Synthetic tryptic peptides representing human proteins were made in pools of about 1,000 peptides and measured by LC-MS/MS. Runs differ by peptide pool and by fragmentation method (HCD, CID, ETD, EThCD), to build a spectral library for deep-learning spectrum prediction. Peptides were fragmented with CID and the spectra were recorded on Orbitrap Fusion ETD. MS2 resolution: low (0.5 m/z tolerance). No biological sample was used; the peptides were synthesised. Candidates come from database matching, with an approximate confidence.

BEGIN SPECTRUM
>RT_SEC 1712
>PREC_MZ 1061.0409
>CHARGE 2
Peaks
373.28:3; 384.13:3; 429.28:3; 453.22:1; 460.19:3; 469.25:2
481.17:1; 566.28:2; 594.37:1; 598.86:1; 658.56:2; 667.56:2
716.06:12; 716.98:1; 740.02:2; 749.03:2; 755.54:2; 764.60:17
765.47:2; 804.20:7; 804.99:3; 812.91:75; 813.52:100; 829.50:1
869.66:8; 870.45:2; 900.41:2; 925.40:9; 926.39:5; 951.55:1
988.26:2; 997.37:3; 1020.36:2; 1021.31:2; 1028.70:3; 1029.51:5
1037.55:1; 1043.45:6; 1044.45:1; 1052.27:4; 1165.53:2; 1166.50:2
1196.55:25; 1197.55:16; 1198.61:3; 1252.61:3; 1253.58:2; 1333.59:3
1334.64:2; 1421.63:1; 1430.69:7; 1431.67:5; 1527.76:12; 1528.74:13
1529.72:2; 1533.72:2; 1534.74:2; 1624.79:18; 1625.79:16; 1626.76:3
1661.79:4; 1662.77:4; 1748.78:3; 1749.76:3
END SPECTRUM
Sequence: YGYLPPPHPAQAQLQSPEK
Confidence: secure, 99%
Precursor mass error: -0.9 ppm
Intensity explained: 60%
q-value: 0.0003
Precursor neutral mass: 2120.067 Da
Fragment assignments:
ion	m/z
y3	373.28
y4	460.19
y7	829.50
y8	900.41
y11	1196.55
y12	1333.59
y13	1430.69
y13^2	716.06
y14	1527.76
y14^2	764.60
y15	1624.79
y15^2	812.91
y16^2	869.66
b3	384.13
b8	925.40
b14	1533.72
b15	1661.79
b16	1748.78
a5	566.28
b8 isotope	926.39
y11 isotope	1197.55
y12 isotope	1334.64
y13 isotope	1431.67
y14 isotope	1528.74
b14 isotope	1534.74
y15 isotope	1625.79
b15 isotope	1662.77
b16 isotope	1749.76